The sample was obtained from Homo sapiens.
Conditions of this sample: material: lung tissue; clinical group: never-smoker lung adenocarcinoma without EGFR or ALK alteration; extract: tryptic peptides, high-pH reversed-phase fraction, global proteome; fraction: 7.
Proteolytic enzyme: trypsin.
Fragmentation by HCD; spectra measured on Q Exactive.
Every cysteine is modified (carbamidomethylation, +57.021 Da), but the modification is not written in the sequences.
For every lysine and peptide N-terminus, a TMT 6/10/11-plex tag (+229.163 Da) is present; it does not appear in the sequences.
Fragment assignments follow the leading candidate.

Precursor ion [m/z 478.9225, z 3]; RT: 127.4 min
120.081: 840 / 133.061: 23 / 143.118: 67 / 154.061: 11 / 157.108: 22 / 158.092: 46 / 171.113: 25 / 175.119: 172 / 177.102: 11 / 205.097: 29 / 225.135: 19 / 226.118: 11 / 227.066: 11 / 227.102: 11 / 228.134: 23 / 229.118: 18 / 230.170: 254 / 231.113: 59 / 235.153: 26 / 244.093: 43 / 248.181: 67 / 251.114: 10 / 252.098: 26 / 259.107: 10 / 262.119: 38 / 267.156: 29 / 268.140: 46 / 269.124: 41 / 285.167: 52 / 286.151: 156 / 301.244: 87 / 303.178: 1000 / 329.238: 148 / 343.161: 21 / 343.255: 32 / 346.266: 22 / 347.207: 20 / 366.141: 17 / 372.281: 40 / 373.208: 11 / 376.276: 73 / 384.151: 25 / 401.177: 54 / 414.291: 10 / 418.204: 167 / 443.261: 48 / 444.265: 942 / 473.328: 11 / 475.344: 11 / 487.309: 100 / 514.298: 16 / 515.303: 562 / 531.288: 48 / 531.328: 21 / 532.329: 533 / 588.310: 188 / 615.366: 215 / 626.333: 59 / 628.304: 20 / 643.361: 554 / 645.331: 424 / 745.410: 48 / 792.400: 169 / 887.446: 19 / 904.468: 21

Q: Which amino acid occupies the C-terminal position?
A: Arginine, i.e. R.

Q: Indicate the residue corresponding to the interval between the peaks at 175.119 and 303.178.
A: The observed gap, 128.059, agrees with the residue mass of glutamine (Q), 128.059.

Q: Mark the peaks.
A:
mz,ion
303.178,y2
444.265,b2
120.081,imm. F
515.303,b3
643.361,b4
645.331,y6
230.170,tag ion
615.366,a4
588.310,y5
175.119,y1
792.400,y7
418.204,y3
286.151,y2-NH3
329.238,b1
487.309,a3
301.244,a1
143.118,int GI-CO
626.333,b4-NH3
401.177,y3-NH3
285.167,y2-H2O
531.288,y4
158.092,y1-NH3
244.093,int DQ
262.119,int FGG
205.097,int FG
171.113,int GI
228.134,int GGI
157.108,y1-H2O
904.468,b7
343.161,int GGID
628.304,y6-NH3
887.446,b7-NH3
229.118,int ID
177.102,int FG-CO

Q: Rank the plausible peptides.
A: VDAQFGGIDQR (firm)

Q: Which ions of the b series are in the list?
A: b1, b2, b3, b4 and b7.